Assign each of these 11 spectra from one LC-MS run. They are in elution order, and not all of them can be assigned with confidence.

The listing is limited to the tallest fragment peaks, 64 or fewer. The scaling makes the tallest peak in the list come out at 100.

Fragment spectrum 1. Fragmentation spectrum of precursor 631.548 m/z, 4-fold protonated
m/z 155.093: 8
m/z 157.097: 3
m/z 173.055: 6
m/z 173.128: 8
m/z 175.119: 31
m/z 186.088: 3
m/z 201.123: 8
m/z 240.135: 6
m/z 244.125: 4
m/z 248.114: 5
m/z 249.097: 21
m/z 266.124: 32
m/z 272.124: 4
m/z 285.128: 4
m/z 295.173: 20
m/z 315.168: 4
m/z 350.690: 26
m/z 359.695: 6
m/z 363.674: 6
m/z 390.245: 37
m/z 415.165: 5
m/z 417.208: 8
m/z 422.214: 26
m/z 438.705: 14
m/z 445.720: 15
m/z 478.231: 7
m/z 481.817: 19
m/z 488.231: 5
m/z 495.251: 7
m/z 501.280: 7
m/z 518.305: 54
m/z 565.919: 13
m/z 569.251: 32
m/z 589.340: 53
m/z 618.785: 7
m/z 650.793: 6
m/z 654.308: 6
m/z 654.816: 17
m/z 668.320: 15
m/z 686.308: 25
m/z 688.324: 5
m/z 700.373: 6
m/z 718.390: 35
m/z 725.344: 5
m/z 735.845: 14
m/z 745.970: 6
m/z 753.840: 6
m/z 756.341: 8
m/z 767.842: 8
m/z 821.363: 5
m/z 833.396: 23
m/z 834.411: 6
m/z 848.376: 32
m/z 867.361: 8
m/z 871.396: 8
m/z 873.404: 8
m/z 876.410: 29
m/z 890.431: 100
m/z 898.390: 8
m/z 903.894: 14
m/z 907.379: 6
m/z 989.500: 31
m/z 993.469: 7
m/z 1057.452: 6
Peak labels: nothing assigned
Ranked matches: no reliable match
Observed mass: 2522.163 Da

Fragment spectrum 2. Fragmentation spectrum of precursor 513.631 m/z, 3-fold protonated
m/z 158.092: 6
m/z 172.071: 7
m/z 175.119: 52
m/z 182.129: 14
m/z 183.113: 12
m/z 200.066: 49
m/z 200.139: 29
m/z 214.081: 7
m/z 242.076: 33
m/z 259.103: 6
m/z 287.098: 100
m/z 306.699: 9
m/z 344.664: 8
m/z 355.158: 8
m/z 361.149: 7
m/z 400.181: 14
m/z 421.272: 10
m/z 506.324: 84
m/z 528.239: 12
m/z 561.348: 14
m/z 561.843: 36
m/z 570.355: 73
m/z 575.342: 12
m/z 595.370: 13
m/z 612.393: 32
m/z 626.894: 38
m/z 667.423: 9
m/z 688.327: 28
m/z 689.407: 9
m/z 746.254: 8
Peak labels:
mz,ion
175.119,y1 +R
612.393,y5
306.699,y5²⁺
421.272,y7²⁺ +TK
506.324,y9²⁺ +GI
570.355,y10²⁺ +Q
626.894,y11²⁺ +I
287.098,b2 +(+57.02)-DN
400.181,b3 +I
528.239,b4 +Q
158.092,y1-NH3
595.370,y5-NH3
561.348,y10-H2O²⁺
561.843,y10-NH3²⁺
259.103,a2
Ranked matches: {"(+57.02)-DNIQGITKPAIRR": 0.70, "D(+57.02)NIQGITKPAIRR": 0.05}
Same sequence; the site is what is uncertain.
Observed mass: 1537.871 Da

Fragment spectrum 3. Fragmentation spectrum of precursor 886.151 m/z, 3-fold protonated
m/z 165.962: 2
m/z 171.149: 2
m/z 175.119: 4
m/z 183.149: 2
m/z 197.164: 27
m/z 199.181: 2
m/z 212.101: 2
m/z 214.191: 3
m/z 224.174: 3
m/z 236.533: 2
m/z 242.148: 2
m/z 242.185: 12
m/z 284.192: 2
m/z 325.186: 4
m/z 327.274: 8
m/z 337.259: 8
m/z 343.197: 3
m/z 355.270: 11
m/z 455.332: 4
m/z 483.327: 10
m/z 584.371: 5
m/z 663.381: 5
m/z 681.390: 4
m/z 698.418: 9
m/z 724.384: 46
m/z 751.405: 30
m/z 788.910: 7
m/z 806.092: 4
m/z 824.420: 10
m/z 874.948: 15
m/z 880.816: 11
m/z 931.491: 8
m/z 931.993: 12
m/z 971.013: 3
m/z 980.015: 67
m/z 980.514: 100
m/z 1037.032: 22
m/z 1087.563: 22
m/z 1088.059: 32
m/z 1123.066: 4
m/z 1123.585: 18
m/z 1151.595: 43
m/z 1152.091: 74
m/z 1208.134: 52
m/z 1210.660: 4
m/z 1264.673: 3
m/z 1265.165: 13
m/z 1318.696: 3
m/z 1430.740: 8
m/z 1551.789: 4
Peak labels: nothing assigned
Ranked matches: unidentified
Observed mass: 2655.431 Da

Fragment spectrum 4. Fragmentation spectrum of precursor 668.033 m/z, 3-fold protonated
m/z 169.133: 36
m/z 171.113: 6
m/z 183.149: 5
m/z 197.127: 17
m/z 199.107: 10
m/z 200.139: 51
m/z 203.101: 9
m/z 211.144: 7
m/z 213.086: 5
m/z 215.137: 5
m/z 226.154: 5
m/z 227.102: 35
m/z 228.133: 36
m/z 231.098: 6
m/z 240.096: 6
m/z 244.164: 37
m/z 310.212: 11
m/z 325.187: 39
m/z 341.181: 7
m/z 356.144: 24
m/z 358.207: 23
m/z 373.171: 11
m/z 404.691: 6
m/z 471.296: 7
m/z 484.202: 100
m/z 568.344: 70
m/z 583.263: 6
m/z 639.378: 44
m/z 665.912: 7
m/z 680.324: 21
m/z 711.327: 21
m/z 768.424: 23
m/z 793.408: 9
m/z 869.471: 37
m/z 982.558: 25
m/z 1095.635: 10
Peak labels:
mz,ion
244.164,y2 +PK
358.207,y3 +N
471.296,y4 +L
568.344,y5 +P
639.378,y6 +A
768.424,y7 +E
869.471,y8 +T
982.558,y9 +L
1095.635,y10 +L
228.133,b2 +(+57.02)-VA
325.187,b3 +P
583.263,b5 +EE
711.327,b6 +Q
226.154,y2-H2O
341.181,y3-NH3
200.139,a2
169.133,PV-CO internal
183.149,PL-CO internal
197.127,PV internal
199.107,PE-CO internal
203.101,TE-CO internal
211.144,PL internal
213.086,TE-H2O internal
215.137,LT internal
227.102,PE internal
231.098,TE internal
310.212,PVL internal
356.144,PEE internal
484.202,PEEQ internal
680.324,PEEQPV internal
Ranked matches: {"(+57.02)-VAPEEQPVLLTEAPLNPK": 0.70}
Observed mass: 2001.077 Da

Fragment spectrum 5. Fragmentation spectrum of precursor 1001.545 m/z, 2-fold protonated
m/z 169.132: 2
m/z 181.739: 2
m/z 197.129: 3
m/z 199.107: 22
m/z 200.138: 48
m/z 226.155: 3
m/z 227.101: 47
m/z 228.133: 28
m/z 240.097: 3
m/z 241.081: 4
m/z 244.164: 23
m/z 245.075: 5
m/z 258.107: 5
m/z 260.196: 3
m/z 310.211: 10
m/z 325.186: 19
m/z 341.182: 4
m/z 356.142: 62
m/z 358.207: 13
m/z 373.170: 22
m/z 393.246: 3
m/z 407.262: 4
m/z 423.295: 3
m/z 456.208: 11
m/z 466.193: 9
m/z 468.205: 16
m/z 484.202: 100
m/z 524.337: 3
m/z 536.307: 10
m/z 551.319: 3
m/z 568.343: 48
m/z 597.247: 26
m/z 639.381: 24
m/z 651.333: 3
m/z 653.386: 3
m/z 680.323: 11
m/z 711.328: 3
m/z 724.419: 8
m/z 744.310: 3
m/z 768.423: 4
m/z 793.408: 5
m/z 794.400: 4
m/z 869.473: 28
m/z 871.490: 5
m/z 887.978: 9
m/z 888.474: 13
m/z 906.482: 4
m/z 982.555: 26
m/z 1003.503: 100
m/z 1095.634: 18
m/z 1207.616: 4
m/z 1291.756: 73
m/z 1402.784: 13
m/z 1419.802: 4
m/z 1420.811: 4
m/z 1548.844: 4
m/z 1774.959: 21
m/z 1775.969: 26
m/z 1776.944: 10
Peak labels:
mz,ion
244.164,y2 +PK
358.207,y3 +N
568.343,y5 +PL
639.381,y6 +A
768.423,y7 +E
869.473,y8 +T
982.555,y9 +L
1095.634,y10 +L
1291.756,y12 +PV
1419.802,y13 +Q
1548.844,y14 +E
1774.959,y16 +PE
887.978,y16²⁺
228.133,b2 +(+57.02)-VA
325.186,b3 +P
711.328,b6 +EEQ
226.155,y2-H2O
341.182,y3-NH3
551.319,y5-NH3
1402.784,y13-NH3
1003.503,b9-NH3
200.138,a2
169.132,PV-CO internal
197.129,PV internal
199.107,PE-CO internal
227.101,PE internal
240.097,EQ-H2O internal
258.107,EQ internal
310.211,PVL internal
356.142,PEE internal
423.295,PVLL internal
484.202,PEEQ internal
653.386,PVLLTE internal
680.323,PEEQPV internal
888.474,y16²⁺ M+1
1420.811,y13 M+1
1775.969,y16 M+1
Ranked matches: {"(+57.02)-VAPEEQPVLLTEAPLNPK": 0.70}
Observed mass: 2001.075 Da

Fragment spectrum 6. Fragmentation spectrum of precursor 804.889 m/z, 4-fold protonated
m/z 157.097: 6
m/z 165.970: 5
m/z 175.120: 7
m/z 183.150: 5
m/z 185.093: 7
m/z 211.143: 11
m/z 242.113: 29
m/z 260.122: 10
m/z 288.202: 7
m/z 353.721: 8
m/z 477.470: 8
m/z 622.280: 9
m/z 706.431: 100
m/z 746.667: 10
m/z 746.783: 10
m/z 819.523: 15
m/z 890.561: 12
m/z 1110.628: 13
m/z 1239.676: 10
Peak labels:
mz,ion
175.120,y1 +R
288.202,y2 +L
706.431,y6
353.721,y6²⁺
819.523,y7 +L
890.561,y8 +A
260.122,b3 +TTG
185.093,b2-H2O
242.113,b3-H2O
157.097,GV internal
183.150,LP-CO internal
211.143,LP internal
Ranked matches: {"TTGLVC(+57.02)DSGDGVSHM(+15.99)VPVYEGFALPHAILR as its M+2 isotope": 0.40, "TTGLVC(+57.02)DSGDGVSH(+15.99)MVPVYEGFALPHAILR as its M+2 isotope": 0.10, "TTGLVC(+57.02)DSGDGVSHMVP(+15.99)VYEGFALPHAILR as its M+2 isotope": 0.05}
Same sequence; the site is what is uncertain.
Observed mass: 3215.527 Da (M+2 peak)

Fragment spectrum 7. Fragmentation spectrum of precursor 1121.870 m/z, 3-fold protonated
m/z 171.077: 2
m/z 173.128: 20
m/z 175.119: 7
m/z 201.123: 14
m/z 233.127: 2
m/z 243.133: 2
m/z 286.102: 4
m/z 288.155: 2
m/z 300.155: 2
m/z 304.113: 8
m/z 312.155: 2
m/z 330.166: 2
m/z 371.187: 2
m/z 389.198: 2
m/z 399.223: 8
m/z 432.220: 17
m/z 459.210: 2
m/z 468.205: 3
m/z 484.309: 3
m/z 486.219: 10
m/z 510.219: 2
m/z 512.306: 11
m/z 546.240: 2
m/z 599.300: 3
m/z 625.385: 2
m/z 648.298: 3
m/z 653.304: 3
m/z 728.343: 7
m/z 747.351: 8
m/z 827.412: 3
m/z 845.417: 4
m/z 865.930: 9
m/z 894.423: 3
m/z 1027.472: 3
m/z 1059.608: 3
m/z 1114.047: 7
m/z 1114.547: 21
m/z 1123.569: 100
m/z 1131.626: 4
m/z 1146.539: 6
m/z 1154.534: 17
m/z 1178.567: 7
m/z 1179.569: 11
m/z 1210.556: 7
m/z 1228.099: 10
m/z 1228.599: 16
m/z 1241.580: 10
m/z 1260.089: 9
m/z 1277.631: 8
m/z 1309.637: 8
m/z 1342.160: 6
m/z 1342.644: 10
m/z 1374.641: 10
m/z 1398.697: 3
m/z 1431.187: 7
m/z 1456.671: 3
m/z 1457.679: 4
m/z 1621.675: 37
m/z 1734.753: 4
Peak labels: nothing assigned
Ranked matches: none found
Observed mass: 3362.588 Da

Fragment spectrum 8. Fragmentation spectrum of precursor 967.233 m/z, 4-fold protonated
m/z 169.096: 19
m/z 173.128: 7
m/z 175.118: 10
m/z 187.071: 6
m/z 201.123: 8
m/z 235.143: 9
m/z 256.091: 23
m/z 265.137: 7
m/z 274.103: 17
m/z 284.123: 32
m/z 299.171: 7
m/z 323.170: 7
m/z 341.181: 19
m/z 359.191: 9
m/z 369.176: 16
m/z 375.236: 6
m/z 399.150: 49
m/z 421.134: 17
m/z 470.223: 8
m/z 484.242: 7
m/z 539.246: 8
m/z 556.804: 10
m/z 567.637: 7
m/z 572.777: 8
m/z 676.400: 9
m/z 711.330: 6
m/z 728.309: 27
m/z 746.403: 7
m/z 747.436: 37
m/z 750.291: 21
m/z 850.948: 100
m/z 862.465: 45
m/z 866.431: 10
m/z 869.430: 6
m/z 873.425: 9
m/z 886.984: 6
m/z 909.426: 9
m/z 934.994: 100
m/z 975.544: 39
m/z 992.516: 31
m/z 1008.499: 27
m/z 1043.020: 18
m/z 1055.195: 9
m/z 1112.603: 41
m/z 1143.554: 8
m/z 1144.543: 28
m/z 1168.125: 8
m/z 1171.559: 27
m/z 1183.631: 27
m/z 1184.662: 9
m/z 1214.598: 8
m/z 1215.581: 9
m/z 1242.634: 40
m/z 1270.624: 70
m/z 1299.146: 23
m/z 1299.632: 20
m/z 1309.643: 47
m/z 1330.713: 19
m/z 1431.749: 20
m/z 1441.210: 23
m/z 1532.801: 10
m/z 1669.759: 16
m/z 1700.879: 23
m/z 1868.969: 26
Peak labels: nothing assigned
Ranked matches: no confident match
Observed mass: 3864.903 Da

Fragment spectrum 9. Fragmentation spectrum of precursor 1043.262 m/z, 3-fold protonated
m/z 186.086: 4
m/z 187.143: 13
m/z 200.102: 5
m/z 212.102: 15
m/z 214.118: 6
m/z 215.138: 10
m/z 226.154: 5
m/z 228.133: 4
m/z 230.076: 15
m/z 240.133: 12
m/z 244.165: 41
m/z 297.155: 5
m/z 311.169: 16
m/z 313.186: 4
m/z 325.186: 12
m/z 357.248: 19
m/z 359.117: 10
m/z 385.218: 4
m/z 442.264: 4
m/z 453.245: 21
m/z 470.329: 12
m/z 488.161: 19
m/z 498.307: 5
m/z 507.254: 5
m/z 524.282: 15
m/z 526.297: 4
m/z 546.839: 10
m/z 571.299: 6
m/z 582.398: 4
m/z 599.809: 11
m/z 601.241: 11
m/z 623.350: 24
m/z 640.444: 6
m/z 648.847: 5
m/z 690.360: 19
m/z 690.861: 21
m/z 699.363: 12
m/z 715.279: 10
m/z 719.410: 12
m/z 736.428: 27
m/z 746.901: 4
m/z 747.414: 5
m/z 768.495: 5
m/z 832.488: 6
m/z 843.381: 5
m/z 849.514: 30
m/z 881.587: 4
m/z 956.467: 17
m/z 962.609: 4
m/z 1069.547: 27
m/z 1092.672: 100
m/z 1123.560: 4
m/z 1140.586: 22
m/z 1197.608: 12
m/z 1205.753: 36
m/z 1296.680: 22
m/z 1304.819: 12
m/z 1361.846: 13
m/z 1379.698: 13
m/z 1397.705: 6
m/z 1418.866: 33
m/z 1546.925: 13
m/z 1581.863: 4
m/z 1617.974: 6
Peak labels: nothing assigned
Ranked matches: not identified
Observed mass: 3126.764 Da

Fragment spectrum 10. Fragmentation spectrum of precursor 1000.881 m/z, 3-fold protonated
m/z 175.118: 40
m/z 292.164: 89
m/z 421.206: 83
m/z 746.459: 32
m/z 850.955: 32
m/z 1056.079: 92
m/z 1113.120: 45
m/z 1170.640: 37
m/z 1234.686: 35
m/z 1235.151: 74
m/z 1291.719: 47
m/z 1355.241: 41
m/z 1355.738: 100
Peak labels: nothing assigned
Ranked matches: unknown
Observed mass: 2999.621 Da

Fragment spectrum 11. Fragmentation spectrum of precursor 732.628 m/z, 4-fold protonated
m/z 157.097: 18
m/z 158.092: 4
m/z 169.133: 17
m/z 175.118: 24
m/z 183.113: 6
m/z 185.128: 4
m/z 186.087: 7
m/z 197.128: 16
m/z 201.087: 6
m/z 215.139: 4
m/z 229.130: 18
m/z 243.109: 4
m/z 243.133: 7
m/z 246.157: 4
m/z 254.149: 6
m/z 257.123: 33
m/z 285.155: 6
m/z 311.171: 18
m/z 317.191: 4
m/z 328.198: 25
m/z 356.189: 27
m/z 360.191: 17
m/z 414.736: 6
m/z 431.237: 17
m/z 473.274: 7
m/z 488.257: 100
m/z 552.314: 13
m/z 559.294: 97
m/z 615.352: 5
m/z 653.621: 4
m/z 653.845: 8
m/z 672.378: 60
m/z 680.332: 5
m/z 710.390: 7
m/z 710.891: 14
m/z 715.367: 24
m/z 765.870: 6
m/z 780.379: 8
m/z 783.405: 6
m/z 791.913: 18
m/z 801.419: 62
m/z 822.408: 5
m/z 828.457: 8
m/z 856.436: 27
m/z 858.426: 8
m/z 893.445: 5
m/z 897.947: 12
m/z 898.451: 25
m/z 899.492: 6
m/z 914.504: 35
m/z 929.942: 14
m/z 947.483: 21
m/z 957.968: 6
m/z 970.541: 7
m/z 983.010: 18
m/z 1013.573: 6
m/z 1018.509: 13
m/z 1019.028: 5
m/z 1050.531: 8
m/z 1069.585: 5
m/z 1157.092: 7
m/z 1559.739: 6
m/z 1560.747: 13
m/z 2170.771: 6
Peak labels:
mz,ion
175.118,y1 +R
246.157,y2 +A
317.191,y3 +A
431.237,y4 +N
488.257,y5 +G
559.294,y6 +A
672.378,y7 +L
801.419,y8 +E
914.504,y9 +L
1013.573,y10 +V
653.845,y13²⁺ +AAE(+21.98)
710.390,y14²⁺ +L
791.913,y15²⁺ +Y
856.436,y16²⁺ +E
929.942,y17²⁺ +M(+15.99)
1050.531,y20²⁺ +AAV
157.097,b2 +VG
285.155,b4 +AG
356.189,b5 +A
552.314,b7 +PV
715.367,b8 +Y
828.457,b9 +L
899.492,b10 +A
970.541,b11 +A
1069.585,b12 +V
158.092,y1-NH3
229.130,y2-NH3
783.405,y8-H2O
897.947,y17-CH4SO²⁺
328.198,a5
169.133,PV-CO internal
185.128,LA internal
186.087,NA internal
197.128,PV internal
215.139,LE-CO internal
243.109,AGN internal
243.133,LE internal
257.123,NAA internal
360.191,PVY internal
473.274,PVYL internal
615.352,PVYLAA internal
898.451,y17-CH4SO²⁺ M+1
Ranked matches: {"VGAGAPVYLAAVM(+15.99)EYLAAEVLELAGNAAR and a sodium ion in place of a proton (+21.982 Da), position not fixed by the fragments": 0.90}
Observed mass: 2926.483 Da

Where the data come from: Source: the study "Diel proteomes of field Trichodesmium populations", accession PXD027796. Field populations of the nitrogen-fixing cyanobacterium Trichodesmium were sampled over a diel cycle in the subtropical Atlantic to follow day-night oscillations of the proteome. Colonies were collected in biological triplicate at several time points, and the study asks how photosynthesis and nitrogen fixation can occur together during the day. Hand-picked colonies rinsed in filtered seawater, collected on 0.2 µm filters and flash frozen; SDS protein extraction, tube-gel trypsin digestion; 4 h C18 nanoLC gradient on a Q Exactive HF, MS1 m/z 380-1280, data-dependent acquisition. Experimental condition: organism: Trichodesmium; material: colonies of mixed morphology; setting: open ocean surface, subtropical Atlantic; extract: SDS protein extract, tryptic digest. Protease used: trypsin. The mass spectrometer used for acquisition was Q Exactive HF.